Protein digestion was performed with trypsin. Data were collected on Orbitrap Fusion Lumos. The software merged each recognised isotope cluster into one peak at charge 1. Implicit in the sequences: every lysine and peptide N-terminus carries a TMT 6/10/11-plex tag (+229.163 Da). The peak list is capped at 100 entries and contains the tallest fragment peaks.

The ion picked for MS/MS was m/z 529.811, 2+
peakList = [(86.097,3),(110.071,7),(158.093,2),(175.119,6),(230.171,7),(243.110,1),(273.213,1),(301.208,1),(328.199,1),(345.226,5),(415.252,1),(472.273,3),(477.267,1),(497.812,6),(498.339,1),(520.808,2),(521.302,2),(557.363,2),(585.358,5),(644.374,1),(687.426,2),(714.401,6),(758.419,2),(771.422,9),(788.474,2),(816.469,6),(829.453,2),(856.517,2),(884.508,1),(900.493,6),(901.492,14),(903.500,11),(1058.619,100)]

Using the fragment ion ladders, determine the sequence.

Precursor m/z 529.811, charge 2+, neutral mass 1057.607 Da.

y series, C-terminal end first, starting from the mass of water plus a proton (19.018):
y1 175.119: +156.101 = R
y3 345.226: +170.107 = a gap consistent with A + V, or G + L/I
y(n) 644.374: +299.148 = a gap consistent with L/I + W
y(n) 758.419: +114.045 = N
Step from the last y ion to MH+: 300.20 = A with the terminal +229.16

Series: b; read from: N-terminus; start: a proton (1.007):
b1 301.208: +300.201 = A with the terminal +229.16
b2 415.252: +114.044 = N
b3 472.273: +57.021 = G
b4 585.358: +113.085 = L/I
b5 714.401: +129.043 = a gap consistent with E
b6 771.422: +57.021 = G
b7 884.508: +113.086 = L/I
From the last b ion to the whole peptide (MH+, less water): 156.10 = R

That gives ANGL<gap 129.043>GLR; these steps do not settle the rest. L is written for L/I.

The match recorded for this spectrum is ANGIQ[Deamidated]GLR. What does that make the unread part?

- Q[Deamidated]: calculated 129.043, observed 129.043
Whole peptide: calculated 1057.608 Da, measured 1057.607.

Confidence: near certain
Interpreted peaks: immonium L/I (86.10) | y1-NH3 (158.09) | y1 (175.12) | tag ion (230.17) | a1 (273.21) | b1 (301.21) | y3-NH3 (328.20) | y3 (345.23) | b2 (415.25) | b3 (472.27) | p-H2O(2+) (520.81) | p-NH3(2+) (521.30) | a4 (557.36) | b4 (585.36) | y6 (644.37) | b5 (714.40) | y7 (758.42) | b6 (771.42) | a7 (856.52) | b7 (884.51) | p (1058.62)